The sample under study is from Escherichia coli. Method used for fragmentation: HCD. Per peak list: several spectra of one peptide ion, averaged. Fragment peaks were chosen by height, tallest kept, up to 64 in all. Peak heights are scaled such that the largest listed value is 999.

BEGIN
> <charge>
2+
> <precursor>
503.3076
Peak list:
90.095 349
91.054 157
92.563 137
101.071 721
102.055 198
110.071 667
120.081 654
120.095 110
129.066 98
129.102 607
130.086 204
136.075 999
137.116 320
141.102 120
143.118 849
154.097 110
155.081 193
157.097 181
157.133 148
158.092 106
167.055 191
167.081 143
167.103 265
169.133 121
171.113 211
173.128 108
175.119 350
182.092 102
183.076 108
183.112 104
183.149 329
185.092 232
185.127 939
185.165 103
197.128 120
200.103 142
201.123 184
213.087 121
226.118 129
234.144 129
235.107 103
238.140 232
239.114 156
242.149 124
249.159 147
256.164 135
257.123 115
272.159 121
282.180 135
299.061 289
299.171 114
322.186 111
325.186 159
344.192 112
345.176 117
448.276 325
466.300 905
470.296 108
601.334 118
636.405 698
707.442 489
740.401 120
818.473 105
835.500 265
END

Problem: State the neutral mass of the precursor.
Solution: Subtract 1.00728 from the m/z and multiply the result by 2: 1004.601 Da.

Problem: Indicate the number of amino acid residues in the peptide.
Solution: 10 amino acid residues.

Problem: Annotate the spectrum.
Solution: 185.13 = y1, 256.16 = y2, 466.30 = y4, 636.41 = y6, 707.44 = y7, 835.50 = y8, 171.11 = b2, 299.17 = b3, 818.47 = y8-NH3, 143.12 = a2, 242.15 = internal AGI, 257.12 = internal QAG, 282.18 = internal PLA, 101.07 = imm Q

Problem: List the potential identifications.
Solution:
1) AVQAGIPLAR(+10.01) | high, 99%